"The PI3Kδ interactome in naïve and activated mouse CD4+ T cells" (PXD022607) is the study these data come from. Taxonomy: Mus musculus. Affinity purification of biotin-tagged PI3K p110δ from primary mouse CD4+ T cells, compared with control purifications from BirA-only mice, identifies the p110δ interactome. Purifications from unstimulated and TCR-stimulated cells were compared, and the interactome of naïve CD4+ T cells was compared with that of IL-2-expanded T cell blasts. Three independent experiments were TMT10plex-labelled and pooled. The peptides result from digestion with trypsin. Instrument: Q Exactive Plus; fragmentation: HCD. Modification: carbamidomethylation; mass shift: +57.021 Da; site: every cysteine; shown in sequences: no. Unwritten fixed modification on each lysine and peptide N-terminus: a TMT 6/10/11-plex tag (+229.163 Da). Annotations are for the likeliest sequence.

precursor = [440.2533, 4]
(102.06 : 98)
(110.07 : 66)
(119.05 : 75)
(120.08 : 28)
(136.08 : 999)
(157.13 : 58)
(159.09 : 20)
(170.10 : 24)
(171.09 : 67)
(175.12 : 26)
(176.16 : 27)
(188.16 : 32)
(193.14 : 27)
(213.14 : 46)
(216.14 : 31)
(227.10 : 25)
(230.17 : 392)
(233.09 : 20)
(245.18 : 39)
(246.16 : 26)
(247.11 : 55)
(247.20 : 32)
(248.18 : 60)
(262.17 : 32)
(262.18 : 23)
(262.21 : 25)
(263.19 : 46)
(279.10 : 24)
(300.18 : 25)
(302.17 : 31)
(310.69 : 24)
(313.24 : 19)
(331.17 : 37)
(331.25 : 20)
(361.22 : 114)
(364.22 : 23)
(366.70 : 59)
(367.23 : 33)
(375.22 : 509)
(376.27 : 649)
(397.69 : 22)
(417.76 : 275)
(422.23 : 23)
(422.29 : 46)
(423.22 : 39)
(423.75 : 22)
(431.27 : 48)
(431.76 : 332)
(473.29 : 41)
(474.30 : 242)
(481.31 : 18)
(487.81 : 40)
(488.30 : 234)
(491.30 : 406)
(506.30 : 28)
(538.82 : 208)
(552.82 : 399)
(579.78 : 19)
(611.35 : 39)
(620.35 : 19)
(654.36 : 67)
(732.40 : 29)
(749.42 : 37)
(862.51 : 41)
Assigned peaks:
- y1+ +K, 376.27
- y2+ +D, 491.30
- y3+ +Y, 654.36
- b1+ +H, 367.23
- b2++ +R, 262.17
- b3++ +P, 310.69
- b4+ +E, 749.42
- b4++, 375.22
- b5+ +L, 862.51
- b5++, 431.76
- b6++ +I, 488.30
- b7++ +E, 552.82
- y2-H2O+, 473.29
- b2-NH3+, 506.30
- b4-NH3+, 732.40
- b4-NH3++, 366.70
- internal PE, 227.10
- internal YD, 279.10
- imm E, 102.06
- imm H, 110.07
- imm Y, 136.08
- intact tag, 230.17
Peptide call: HRPELIEYDK 99%
Modifications: only the fixed ones
Formula: C74[13C]8H130N18[15N]2O22
Theoretical neutral mass: 1756.9878 Da
Explained intensity: 68%
Bond coverage: 9 of 9
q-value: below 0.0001
Precursor neutral mass: 1756.984 Da